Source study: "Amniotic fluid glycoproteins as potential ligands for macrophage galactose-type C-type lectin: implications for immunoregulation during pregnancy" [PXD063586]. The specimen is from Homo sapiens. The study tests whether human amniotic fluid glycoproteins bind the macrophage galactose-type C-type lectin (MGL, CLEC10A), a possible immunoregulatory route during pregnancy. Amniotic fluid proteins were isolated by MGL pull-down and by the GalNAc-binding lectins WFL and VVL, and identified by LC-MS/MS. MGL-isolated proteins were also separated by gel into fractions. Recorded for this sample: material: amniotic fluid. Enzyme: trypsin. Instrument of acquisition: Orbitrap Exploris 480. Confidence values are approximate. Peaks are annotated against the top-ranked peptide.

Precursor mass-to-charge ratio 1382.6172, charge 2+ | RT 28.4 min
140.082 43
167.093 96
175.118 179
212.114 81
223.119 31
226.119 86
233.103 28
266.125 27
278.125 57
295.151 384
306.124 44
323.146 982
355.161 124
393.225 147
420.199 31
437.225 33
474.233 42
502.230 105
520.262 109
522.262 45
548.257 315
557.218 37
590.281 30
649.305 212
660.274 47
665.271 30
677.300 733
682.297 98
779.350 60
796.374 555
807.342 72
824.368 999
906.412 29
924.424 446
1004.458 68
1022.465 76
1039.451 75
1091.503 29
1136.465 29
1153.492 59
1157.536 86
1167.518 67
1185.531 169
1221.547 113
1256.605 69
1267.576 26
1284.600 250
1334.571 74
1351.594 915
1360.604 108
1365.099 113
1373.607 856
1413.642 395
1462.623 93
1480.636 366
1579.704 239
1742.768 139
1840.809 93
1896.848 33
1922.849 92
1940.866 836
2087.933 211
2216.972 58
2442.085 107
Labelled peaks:
mz,ion
175.12,y1
393.23,y3
522.26,y4
682.30,y5
924.42,y7
1039.45,y8
1153.49,y9
1351.59,y11
1480.64,y12
1579.70,y13
1742.77,y14
1940.87,y16
2087.93,y17
2216.97,y18
2442.09,y20
1221.55,y20++
323.15,b2
420.20,b3
548.26,b4
677.30,b5
824.37,b6
1022.47,b8
1185.53,b9
1284.60,b10
1413.64,b11
1840.81,b15
665.27,y5-NH3
906.41,y7-H2O
1136.47,y9-NH3
1334.57,y11-NH3
1462.62,y12-H2O
1922.85,y16-H2O
660.27,b5-NH3
807.34,b6-NH3
1004.46,b8-H2O
1167.52,b9-H2O
1267.58,b10-NH3
167.09,a1
295.15,a2
520.26,a4
649.31,a5
796.37,a6
1157.54,a9
1256.61,a10
1373.61,parent-H2O++
226.12,internal-QP
355.16,internal-PQE
502.23,internal-PQEF
557.22,internal-PTNDE
590.28,internal-PTYVE
Best hit: (cam)-HQPQEFPTYVEPTNDEIC(cam)EAFR
Match confidence: 50%
Next best: H(cam)QPQEFPTYVEPTNDEIC(cam)EAFR, probability 20%
These differ only in where the modification sits.